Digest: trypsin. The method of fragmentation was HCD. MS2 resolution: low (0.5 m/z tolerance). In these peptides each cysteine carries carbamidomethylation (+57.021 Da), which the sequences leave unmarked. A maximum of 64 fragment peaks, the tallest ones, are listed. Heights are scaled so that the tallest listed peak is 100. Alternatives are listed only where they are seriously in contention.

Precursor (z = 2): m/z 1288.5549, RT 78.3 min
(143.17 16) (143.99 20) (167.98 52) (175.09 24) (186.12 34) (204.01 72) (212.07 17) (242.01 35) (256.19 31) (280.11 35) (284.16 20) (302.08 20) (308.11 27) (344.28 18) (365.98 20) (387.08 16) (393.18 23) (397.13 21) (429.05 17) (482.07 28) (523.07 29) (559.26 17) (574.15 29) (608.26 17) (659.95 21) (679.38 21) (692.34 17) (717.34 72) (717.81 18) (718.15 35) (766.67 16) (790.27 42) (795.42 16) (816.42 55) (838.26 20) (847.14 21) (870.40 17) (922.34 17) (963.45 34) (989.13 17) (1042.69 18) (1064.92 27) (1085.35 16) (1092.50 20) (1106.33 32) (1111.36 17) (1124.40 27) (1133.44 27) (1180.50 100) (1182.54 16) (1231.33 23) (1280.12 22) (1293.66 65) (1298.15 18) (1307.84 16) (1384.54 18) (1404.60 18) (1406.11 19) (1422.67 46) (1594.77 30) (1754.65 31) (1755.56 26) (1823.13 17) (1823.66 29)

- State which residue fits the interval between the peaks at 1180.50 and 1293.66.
  Gap of 113.16 observed, consistent with residue mass 113.08 for leucine or isoleucine (L/I).

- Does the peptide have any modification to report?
  The answer is no.

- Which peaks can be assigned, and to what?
  m/z 175.09: y1 +R
m/z 559.26: y5
m/z 717.34: y7 +GT
m/z 816.42: y8 +V
m/z 963.45: y9 +F
m/z 1180.50: y11 +GC
m/z 1293.66: y12 +L
m/z 1422.67: y13 +E
m/z 1594.77: y15 +GD
m/z 1754.65: y16 +C
m/z 1106.33: y20^2
m/z 308.11: b2 +CF
m/z 1404.60: y13-H2O
m/z 280.11: a2
m/z 1755.56: y16 iso1

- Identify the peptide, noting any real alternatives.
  {"CFGPSICCGDELGCFVGTAEALR": "99%"}